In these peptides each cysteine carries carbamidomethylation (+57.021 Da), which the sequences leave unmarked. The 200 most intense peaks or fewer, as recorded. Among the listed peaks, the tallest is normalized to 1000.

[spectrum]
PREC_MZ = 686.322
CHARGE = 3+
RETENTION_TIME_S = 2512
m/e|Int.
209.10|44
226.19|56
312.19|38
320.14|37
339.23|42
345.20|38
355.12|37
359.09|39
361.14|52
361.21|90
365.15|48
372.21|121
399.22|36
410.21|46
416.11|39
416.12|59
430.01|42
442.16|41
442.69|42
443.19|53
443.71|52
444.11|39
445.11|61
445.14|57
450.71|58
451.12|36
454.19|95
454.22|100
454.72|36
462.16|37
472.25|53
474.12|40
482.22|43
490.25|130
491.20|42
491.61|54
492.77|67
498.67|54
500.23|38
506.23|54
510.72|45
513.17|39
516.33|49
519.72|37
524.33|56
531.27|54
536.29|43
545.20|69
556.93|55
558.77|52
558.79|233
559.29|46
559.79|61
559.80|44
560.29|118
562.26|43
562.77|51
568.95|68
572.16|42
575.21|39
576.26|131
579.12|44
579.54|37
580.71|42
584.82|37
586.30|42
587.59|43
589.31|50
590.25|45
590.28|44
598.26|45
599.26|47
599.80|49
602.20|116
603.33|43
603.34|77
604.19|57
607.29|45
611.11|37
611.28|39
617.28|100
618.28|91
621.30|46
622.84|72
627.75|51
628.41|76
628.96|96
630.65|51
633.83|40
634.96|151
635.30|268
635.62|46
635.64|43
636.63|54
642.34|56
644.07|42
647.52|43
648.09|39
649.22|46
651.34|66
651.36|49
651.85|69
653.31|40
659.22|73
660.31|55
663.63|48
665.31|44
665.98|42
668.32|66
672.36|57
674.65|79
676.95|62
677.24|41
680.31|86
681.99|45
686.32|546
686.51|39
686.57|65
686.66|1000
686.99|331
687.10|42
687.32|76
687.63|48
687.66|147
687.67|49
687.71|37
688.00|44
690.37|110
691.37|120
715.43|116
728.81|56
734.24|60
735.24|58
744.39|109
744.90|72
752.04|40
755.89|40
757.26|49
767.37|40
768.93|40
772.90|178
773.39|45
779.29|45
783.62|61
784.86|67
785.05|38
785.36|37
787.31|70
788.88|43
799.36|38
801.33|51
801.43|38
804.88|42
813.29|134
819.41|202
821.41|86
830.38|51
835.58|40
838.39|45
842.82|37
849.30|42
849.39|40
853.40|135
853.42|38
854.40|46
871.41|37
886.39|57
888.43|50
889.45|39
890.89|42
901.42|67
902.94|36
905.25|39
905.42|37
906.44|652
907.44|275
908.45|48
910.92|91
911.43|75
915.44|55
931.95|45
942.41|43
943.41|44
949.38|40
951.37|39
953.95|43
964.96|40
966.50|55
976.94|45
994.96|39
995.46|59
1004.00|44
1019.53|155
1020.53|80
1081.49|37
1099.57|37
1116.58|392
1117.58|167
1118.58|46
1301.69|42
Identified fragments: 686.66 prec^3+ isotope, 906.44 y8, 686.32 prec^3+, 1116.58 y10, 686.99 prec^3+ 2nd isotope, 907.44 y8 isotope, 635.30 y17^3+ isotope, 558.79 y10^2+, 819.41 y7, 772.90 y14^2+, 1117.58 y10 isotope, 1019.53 y9, 634.96 y17^3+, 813.29 b8, 576.26 b11^2+, 490.25 y4, 690.37 y6, 744.39 y13^2+, 680.31 prec-H2O^3+, 1020.53 y9 isotope, 603.34 y5, 622.84 y11^2+, 744.90 y13^2+ isotope, 651.85 y12^2+ isotope, 901.42 y16^2+, 672.36 y6-H2O, 642.34 y12-H2O^2+, 472.25 y4-H2O, 888.43 y8-H2O, 651.36 y12^2+, 908.45 y8 2nd isotope, 410.21 y7^2+, 1118.58 y10 2nd isotope, 510.72 b10-H2O^2+, 586.30 y5-NH3, 1301.69 y12, 339.23 internal-KPI, 513.17 b5, 519.72 b10^2+
Proposed sequence: GPTD[-18.0106]CGWGKPISESLESVR
Confidence: moderate
Not ruled out: GPT[-18.0106]DCGWGKPISESLESVR [very weak]
The doubt is over which residue is modified.
Neutral mass: 2055.944 Da

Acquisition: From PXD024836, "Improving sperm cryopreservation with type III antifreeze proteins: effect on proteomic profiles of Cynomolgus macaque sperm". The sample: organism: Macaca fascicularis; material: sperm. Peptides were generated by digestion with trypsin. Spectrometer: timsTOF Pro.